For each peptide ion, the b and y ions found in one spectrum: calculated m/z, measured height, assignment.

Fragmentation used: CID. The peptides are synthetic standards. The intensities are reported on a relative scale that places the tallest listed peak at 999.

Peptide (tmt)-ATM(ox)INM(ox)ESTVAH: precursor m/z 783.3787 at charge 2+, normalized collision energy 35
227.11|140 (y2);
301.21|50 (b1);
326.18|80 (y3);
402.26|70 (b2);
427.23|70 (y4);
452.70|40 (y8^2);
509.24|20 (y9^2);
514.26|170 (y5);
549.29|130 (b3);
633.28|10 (y11^2);
643.30|50 (y6);
662.37|330 (b4);
776.42|60 (b5);
904.38|80 (y8);
923.45|100 (b6);
1017.47|30 (y9);
1052.50|300 (b7);
1139.53|130 (b8);
1164.50|20 (y10);
1240.58|180 (b9);
1265.55|50 (y11);
1339.64|639 (b10);
1410.68|999 (b11)

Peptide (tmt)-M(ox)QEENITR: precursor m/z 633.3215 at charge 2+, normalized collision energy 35
276.17|51 (y2);
377.21|194 (b1);
389.25|41 (y3);
503.29|999 (y4);
505.26|122 (b2);
761.38|112 (y6);
763.35|591 (b4);
877.39|245 (b5);
889.44|296 (y7);
990.48|428 (b6);
1091.52|316 (b7)

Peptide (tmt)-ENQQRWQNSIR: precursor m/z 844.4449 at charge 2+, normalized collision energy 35
288.20|12 (y2);
359.21|61 (b1);
375.24|37 (y3);
473.26|49 (b2);
489.28|24 (y4);
600.31|37 (b7^2);
601.31|49 (b3);
608.32|37 (y9^2);
617.34|37 (y5);
657.33|122 (b8^2);
665.34|999 (y10^2);
700.85|134 (b9^2);
729.37|61 (b4);
757.39|207 (b10^2);
803.42|183 (y6);
885.47|73 (b5);
1071.55|37 (b6);
1087.58|24 (y8);
1199.61|49 (b7);
1215.63|24 (y9);
1313.65|73 (b8);
1329.68|24 (y10);
1400.69|37 (b9);
1513.77|231 (b10)

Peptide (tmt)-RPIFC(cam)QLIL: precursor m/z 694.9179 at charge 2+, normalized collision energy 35
386.27|30 (b1);
452.26|10 (b5^2);
516.29|300 (b6^2);
572.83|939 (b7^2);
596.41|10 (b3);
629.37|999 (b8^2);
743.48|20 (b4);
1003.56|20 (y8);
1031.57|40 (b6);
1144.65|90 (b7)

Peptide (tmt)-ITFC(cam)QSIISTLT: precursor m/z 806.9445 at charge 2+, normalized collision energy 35
421.23|250 (y4);
534.31|250 (y5);
1079.58|999 (b7);
1192.66|999 (b8);
1270.63|250 (y11);
1279.69|250 (b9)

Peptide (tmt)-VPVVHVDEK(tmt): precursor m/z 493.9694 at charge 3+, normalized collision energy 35
329.24|100 (b1);
360.21|10 (y4^2);
376.28|120 (y1);
381.25|999 (b5^2);
428.74|240 (y5^2);
430.78|250 (b6^2);
478.27|40 (y6^2);
505.32|270 (y2);
525.36|140 (b3);
552.82|100 (b8^2);
576.33|80 (y8^2);
620.35|889 (y3);
624.43|939 (b4);
719.41|539 (y4);
761.49|50 (b5);
856.47|30 (y5)

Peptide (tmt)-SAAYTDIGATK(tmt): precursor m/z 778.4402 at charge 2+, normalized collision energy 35
317.20|90 (b1);
359.74|10 (y5^2);
376.28|130 (y1);
388.24|140 (b2);
459.28|270 (b3);
477.32|160 (y2);
548.36|80 (y3);
549.31|10 (y8^2);
605.38|400 (y4);
622.34|230 (b4);
718.47|819 (y5);
723.39|110 (b5);
833.49|180 (y6);
838.41|999 (b6);
934.54|310 (y7);
951.50|210 (b7);
1008.52|100 (b8);
1079.56|130 (b9);
1097.60|220 (y8);
1168.64|120 (y9);
1180.60|60 (b10);
1239.68|100 (y10)

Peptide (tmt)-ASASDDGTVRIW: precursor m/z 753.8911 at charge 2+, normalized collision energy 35
301.21|90 (b1);
318.18|20 (y2);
388.24|60 (b2);
459.28|60 (b3);
474.28|20 (y3);
546.31|50 (b4);
573.35|30 (y4);
595.30|490 (b10^2);
651.85|200 (b11^2);
661.34|709 (b5);
674.40|30 (y5);
731.42|999 (y6);
776.36|829 (b6);
833.38|30 (b7);
846.45|480 (y7);
934.43|90 (b8);
961.47|30 (y8);
1033.50|40 (b9);
1048.51|50 (y9);
1119.54|50 (y10);
1189.60|10 (b10);
1206.57|100 (y11)

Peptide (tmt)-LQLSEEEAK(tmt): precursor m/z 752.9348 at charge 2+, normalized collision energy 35
343.25|410 (b1);
376.28|300 (y1);
447.31|659 (y2);
471.31|779 (b2);
576.36|410 (y3);
584.40|440 (b3);
671.43|280 (b4);
705.40|509 (y4);
800.47|410 (b5);
834.44|290 (y5);
921.47|999 (y6);
929.51|490 (b6);
1034.56|659 (y7);
1058.56|719 (b7);
1129.59|330 (b8);
1162.62|619 (y8)

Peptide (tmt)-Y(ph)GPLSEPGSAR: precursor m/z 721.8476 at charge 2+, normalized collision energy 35
246.16|20 (y2);
333.19|20 (y3);
390.21|10 (y4);
473.20|100 (b1);
487.26|999 (y5);
530.22|60 (b2);
616.30|90 (y6);
627.27|10 (b3);
703.34|240 (y7);
740.36|170 (b4);
827.39|40 (b5);
913.47|70 (y9);
956.43|649 (b6);
970.50|120 (y10);
1110.51|30 (b8);
1268.58|30 (b10)

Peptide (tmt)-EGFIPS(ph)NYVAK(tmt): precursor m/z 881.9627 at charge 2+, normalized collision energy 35
359.21|60 (b1);
376.28|140 (y1);
416.23|40 (b2);
447.31|80 (y2);
544.27|10 (y7^2);
546.38|70 (y3);
563.30|340 (b3);
676.39|999 (b4);
709.44|40 (y4);
773.44|30 (b5);
823.49|380 (y5);
990.49|350 (y6);
1087.54|360 (y7);
1200.62|40 (y8);
1217.54|30 (b8);
1316.61|30 (b9);
1347.69|10 (y9);
1387.65|30 (b10);
1404.71|30 (y10)

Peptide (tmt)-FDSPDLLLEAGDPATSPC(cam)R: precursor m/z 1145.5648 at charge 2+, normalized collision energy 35
432.20|10 (y3);
492.27|100 (b2);
579.30|40 (b3);
620.28|20 (y5);
788.37|999 (y7);
791.38|190 (b5);
899.94|30 (y17^2);
903.40|20 (y8);
904.46|60 (b6);
957.45|20 (y18^2);
960.42|50 (y9);
1017.55|70 (b7);
1031.46|110 (y10);
1130.63|50 (b8);
1160.50|30 (y11);
1259.67|70 (b9);
1273.58|20 (y12);
1330.71|40 (b10);
1386.67|20 (y13);
1387.73|20 (b11);
1499.75|130 (y14);
1502.76|589 (b12);
1599.81|30 (b13);
1614.78|20 (y15);
1711.83|60 (y16);
1798.86|120 (y17);
1913.89|20 (y18)

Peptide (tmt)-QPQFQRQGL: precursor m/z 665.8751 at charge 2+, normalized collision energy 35
358.23|450 (b1);
438.74|10 (y7^2);
455.28|10 (b2);
473.28|30 (y4);
487.26|30 (y8^2);
507.79|210 (b6^2);
571.82|50 (b7^2);
583.34|120 (b3);
600.33|90 (b8^2);
601.34|60 (y5);
730.41|80 (b4);
748.41|50 (y6);
858.47|90 (b5);
876.47|20 (y7);
973.52|999 (y8);
1014.57|10 (b6)